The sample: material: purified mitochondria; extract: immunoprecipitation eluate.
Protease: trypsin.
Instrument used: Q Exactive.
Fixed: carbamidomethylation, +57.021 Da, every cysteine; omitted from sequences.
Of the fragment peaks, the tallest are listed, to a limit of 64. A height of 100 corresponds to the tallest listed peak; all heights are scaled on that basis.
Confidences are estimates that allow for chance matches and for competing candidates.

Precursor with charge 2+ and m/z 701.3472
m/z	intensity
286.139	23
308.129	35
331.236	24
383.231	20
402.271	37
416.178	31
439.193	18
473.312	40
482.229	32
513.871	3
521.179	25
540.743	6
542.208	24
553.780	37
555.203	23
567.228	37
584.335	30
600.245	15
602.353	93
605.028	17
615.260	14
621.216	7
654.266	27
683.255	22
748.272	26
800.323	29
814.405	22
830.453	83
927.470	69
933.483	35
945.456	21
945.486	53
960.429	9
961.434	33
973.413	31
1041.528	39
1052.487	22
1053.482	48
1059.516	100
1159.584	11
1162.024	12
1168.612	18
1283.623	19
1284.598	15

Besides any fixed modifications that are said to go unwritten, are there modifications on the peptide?
No, none to report.

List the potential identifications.
ENVNDEVEAALAK, probability 99%

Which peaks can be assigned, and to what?
331.236 [y3]; 402.271 [y4]; 439.193 [b4-18]; 473.312 [y5]; 555.203 [b5-17]; 584.335 [y6-18]; 602.353 [y6]; 683.255 [b6-18]; 830.453 [y8]; 927.470 [y9-18]; 945.486 [y9]; 1041.528 [y10-18]; 1059.516 [y10]

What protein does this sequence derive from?
Tektin (CHLREDRAFT_24358, A8J8F6), residues 350 to 362.

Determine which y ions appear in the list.
y3, y4, y5, y6, y8, y9 and y10.

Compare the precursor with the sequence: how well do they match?
The computed m/z is 701.3464; the error is therefore +1.1 ppm.

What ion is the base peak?
The signal at m/z 1059.516 corresponds to y10, namely the last 10 residues (NDEVEAALAK), charge 1+.